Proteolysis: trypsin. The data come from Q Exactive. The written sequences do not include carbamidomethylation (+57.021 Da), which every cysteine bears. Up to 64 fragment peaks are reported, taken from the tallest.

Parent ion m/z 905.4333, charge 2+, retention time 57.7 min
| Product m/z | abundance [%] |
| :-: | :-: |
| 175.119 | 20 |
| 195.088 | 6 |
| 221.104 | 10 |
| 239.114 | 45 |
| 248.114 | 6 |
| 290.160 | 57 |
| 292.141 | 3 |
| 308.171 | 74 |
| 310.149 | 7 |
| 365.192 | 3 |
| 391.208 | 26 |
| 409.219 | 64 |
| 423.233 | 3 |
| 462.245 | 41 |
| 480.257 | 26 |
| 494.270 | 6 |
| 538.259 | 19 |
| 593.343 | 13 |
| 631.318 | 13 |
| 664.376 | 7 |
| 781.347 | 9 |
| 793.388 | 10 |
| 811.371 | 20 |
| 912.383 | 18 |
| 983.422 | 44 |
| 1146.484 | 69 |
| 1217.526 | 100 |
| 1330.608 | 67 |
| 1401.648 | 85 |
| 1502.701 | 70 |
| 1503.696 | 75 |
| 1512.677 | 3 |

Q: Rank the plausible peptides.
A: AVHTALAYAMNEEFSR (prob. 99%)

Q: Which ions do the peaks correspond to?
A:
- y1, 175.119
- y4, 538.259
- y6, 781.347
- y7, 912.383
- y8, 983.422
- y9, 1146.484
- y10, 1217.526
- y11, 1330.608
- y13, 1502.701
- b3, 308.171
- b4, 409.219
- b5, 480.257
- b6, 593.343
- b7, 664.376
- b13, 1401.648
- y14-H2O^2, 811.371
- b3-H2O, 290.160
- b4-H2O, 391.208
- b5-H2O, 462.245
- int. HT-H2O, 221.104
- int. HT, 239.114
- int. HTA-H2O, 292.141
- int. HTA, 310.149
- int. HTAL, 423.233
- y13 13C, 1503.696

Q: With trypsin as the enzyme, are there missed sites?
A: No missed sites.

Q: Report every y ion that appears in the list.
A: y1, y4, y6, y7, y8, y9, y10, y11 and y13.